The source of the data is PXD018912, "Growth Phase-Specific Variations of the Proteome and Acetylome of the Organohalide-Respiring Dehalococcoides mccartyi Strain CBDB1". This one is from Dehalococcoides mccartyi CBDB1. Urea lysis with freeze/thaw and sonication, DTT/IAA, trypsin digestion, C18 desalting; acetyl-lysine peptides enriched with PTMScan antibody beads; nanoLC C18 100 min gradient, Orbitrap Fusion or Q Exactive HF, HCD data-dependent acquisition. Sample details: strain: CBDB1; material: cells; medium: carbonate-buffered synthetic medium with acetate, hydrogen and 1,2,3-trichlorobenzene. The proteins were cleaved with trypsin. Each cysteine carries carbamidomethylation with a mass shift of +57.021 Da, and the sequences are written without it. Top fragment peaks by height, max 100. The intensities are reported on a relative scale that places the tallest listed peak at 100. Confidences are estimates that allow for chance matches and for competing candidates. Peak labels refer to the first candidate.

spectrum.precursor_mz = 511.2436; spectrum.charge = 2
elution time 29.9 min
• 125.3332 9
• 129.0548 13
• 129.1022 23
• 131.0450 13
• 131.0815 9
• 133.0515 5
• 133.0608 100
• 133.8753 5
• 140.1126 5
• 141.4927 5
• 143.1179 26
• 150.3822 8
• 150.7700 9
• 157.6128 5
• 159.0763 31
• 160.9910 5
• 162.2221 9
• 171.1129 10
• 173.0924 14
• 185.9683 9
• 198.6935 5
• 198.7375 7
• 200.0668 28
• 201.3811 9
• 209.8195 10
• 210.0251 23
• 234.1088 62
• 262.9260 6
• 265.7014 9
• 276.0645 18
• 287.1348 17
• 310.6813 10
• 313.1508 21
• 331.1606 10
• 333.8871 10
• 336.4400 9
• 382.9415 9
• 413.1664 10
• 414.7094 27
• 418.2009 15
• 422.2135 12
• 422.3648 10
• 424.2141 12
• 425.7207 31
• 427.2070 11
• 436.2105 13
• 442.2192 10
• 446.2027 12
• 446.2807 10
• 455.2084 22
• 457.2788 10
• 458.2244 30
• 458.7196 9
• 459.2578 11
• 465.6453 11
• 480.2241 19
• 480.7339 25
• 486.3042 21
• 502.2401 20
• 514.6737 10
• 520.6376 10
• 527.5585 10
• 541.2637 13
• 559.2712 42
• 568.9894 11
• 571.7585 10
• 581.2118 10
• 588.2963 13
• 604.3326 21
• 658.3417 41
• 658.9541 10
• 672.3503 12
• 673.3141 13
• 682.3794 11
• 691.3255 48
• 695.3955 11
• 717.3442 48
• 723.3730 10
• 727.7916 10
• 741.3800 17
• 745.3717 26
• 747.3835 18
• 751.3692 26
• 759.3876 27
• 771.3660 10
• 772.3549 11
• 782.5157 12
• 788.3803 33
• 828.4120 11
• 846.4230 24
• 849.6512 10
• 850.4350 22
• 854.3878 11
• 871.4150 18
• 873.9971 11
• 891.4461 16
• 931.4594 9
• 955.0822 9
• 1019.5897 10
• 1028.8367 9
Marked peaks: b1 = 131.0450 | y2 = 133.0608 | b2-18 = 200.0668 | y3 = 234.1088 | y4-18 = 287.1348 | b3-18 = 313.1508 | b3 = 331.1606 | b8-18^2 = 436.2105 | internal-KEEA = 458.2244 | b4 = 459.2578 | p-18^2 = 502.2401 | b5 = 588.2963 | y7-18 = 673.3141 | y7 = 691.3255 | b6 = 717.3442 | b7 = 788.3803 | b8-18 = 871.4150 | y9 = 891.4461
Likeliest peptide: [Carbamyl]-SSLKEEATGG
Confidence: very likely, 90%
Other candidates: -
PTMs: carbamylation on the N-terminus
Chemical formula: C40H68N12O19
Calculated mass: 1020.4724 Da
Intensity explained: 31%
Bond coverage: 7 of 9
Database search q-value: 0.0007
Taxon: Dehalococcoides mccartyi
Observed mass: 1020.473 Da
Residues whose order the peaks leave open: S2-L3